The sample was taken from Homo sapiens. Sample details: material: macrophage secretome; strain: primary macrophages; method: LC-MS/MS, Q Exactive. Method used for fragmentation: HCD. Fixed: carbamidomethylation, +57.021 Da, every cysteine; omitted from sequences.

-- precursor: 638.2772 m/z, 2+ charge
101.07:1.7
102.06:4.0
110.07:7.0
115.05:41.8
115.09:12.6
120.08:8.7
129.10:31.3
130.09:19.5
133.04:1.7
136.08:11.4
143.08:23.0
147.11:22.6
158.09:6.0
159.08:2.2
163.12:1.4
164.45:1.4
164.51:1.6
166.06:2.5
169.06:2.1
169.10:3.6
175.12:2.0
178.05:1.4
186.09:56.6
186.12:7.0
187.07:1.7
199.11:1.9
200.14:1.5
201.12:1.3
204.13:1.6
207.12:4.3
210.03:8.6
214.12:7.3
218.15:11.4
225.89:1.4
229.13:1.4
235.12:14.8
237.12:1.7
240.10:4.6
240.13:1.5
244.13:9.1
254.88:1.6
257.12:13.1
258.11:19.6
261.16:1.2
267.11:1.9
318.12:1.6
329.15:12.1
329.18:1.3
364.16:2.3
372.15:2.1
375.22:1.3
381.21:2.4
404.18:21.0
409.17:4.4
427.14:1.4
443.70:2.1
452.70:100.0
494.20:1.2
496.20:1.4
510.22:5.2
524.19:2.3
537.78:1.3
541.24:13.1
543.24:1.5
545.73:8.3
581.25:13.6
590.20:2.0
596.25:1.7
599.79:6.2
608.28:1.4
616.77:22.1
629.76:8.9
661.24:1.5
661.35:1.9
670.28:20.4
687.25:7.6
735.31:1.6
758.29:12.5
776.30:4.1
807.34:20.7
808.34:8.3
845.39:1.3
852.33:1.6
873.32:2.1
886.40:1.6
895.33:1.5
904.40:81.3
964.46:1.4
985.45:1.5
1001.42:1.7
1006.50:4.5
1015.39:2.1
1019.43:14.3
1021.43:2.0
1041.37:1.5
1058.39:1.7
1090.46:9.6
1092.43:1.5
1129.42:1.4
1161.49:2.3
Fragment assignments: 147.11 (y1), 218.15 (y2), 381.21 (y3), 541.24 (y4), 670.28 (y5), 807.34 (y6), 404.18 (y6^2+), 904.40 (y7), 452.70 (y7^2+), 1019.43 (y8), 510.22 (y8^2+), 1090.46 (y9), 545.73 (y9^2+), 1161.49 (y10), 581.25 (y10^2+), 115.05 (b1), 186.09 (b2), 257.12 (b3), 372.15 (b4), 735.31 (b7), 895.33 (b8), 1058.39 (b9), 1129.42 (b10), 129.10 (y1-H2O), 130.09 (y1-NH3), 200.14 (y2-H2O), 201.12 (y2-NH3), 886.40 (y7-H2O), 443.70 (y7-H2O^2+), 1001.42 (y8-H2O), 158.09 (a2), 229.13 (a3), 629.76 (precursor-NH3^2+), 115.09 (int(AA-CO)), 143.08 (int(AA)), 159.08 (int(AD-CO)), 187.07 (int(AD)), 207.12 (int(PH-CO)), 235.12 (int(PH)), 258.11 (int(AAD)), 267.11 (int(HE)), 364.16 (int(PHE)), 427.14 (int(HEC)), 524.19 (int(PHEC)), 590.20 (int(HECY)), 687.25 (int(PHECY)), 758.29 (int(PHECYA)), 102.06 (Imm-E), 110.07 (Imm-H), 133.04 (Imm-C(cam)), 136.08 (Imm-Y)
Assignment: [+43.0058]-AAADPHECYAK (0.99)
Molecular formula: C53H78N16O19S | Explained intensity: 80% | Bonds covered: 10 of 10 | Protein match: Albumin (ALB, P02768) | Order not fixed by the main ion series: none